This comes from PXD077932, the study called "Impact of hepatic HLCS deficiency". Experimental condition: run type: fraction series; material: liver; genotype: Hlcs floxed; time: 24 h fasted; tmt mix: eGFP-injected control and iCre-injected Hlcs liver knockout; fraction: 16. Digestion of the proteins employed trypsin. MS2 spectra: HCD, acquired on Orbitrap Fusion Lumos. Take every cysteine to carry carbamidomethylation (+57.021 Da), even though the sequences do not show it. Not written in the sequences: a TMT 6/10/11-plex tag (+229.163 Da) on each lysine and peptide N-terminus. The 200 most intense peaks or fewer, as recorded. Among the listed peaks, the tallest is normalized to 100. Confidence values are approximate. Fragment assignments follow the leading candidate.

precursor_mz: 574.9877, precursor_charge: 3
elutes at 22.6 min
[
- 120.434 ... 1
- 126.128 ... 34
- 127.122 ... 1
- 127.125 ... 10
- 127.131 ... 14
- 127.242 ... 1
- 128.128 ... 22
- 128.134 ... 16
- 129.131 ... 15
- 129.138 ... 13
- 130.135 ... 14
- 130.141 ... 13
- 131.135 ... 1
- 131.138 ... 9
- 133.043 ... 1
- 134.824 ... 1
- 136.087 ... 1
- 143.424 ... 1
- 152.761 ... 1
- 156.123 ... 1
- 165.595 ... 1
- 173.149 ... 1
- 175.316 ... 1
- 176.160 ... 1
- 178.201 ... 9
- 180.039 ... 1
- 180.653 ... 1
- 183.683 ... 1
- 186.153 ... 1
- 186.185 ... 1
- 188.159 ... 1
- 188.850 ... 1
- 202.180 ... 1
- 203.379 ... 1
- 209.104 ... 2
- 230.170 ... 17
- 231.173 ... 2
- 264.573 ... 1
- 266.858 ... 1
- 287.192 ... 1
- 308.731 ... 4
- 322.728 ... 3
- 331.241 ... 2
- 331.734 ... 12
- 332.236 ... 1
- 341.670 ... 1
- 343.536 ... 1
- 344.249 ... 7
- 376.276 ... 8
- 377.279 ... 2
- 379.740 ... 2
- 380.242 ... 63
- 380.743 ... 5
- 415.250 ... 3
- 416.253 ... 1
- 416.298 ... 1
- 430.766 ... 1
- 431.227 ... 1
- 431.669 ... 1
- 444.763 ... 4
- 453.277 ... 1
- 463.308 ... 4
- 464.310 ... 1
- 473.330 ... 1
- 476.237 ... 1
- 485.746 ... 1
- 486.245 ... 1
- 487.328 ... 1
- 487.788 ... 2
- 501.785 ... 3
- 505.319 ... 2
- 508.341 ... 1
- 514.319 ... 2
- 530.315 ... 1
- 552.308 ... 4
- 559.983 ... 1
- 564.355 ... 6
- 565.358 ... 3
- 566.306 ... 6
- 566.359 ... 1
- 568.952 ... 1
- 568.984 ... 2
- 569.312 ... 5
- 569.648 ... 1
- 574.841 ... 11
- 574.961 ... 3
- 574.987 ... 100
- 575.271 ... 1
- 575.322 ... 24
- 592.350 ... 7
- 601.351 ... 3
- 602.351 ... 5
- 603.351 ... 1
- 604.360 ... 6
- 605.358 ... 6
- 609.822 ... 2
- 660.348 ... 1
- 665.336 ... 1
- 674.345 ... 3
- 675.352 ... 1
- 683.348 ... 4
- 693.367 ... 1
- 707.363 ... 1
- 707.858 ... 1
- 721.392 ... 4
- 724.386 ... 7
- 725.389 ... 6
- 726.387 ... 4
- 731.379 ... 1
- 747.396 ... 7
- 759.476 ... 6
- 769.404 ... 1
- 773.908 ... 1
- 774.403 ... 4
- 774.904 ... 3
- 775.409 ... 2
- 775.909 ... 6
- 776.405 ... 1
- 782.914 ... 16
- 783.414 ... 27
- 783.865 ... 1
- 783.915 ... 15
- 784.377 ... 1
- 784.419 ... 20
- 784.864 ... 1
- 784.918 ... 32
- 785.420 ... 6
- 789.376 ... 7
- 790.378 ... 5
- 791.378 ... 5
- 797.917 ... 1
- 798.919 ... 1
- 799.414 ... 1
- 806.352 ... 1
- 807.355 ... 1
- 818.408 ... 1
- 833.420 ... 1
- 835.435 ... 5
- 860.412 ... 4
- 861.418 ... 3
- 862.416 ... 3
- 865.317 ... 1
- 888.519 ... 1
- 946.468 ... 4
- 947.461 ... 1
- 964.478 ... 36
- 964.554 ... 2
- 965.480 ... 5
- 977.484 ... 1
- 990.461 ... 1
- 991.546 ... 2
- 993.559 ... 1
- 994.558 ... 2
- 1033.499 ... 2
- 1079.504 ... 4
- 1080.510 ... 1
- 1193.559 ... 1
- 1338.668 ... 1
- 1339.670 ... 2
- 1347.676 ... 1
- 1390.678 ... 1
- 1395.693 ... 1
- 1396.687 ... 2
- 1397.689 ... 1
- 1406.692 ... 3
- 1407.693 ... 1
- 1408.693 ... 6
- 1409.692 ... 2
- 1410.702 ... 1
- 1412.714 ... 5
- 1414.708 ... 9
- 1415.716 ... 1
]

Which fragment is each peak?
m/z 376.276: y1 +K
m/z 505.319: y2 +E
m/z 592.350: y3 +S
m/z 721.392: y4 +E
m/z 835.435: y5 +N
m/z 964.478: y6 +E
m/z 1079.504: y7 +N[Deamidated]
m/z 287.192: b1 +G
m/z 322.728: b2++ +K
m/z 759.476: b3 +N[Deamidated]
m/z 380.242: b3++
m/z 888.519: b4 +E
m/z 444.763: b4++
m/z 501.785: b5++ +N
m/z 566.306: b6++ +E
m/z 609.822: b7++ +S
m/z 1347.676: b8 +E
m/z 674.345: b8++
m/z 818.408: y5-NH3
m/z 946.468: y6-H2O
m/z 665.336: b8-H2O++
m/z 568.984: precursor-H2O+++
m/z 569.312: precursor-NH3+++
m/z 574.987: precursor+++
m/z 230.170: tag ion
m/z 126.128: reporter ion
m/z 127.122: reporter ion
m/z 127.125: reporter ion
m/z 127.131: reporter ion
m/z 128.128: reporter ion
m/z 128.134: reporter ion
m/z 129.131: reporter ion
m/z 129.138: reporter ion
m/z 130.135: reporter ion
m/z 130.141: reporter ion
m/z 131.135: reporter ion
m/z 131.138: reporter ion
m/z 231.173: tag ion 13C
m/z 377.279: y1 13C
m/z 380.743: b3++ 13C
m/z 569.648: precursor-NH3+++ 13C
m/z 575.322: precursor+++ 13C
m/z 965.480: y6 13C
m/z 1080.510: y7 13C

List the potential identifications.
GKN[Deamidated]ENESEK, probability 99%

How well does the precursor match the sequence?
Computed m/z 574.9874, giving +0.5 ppm error.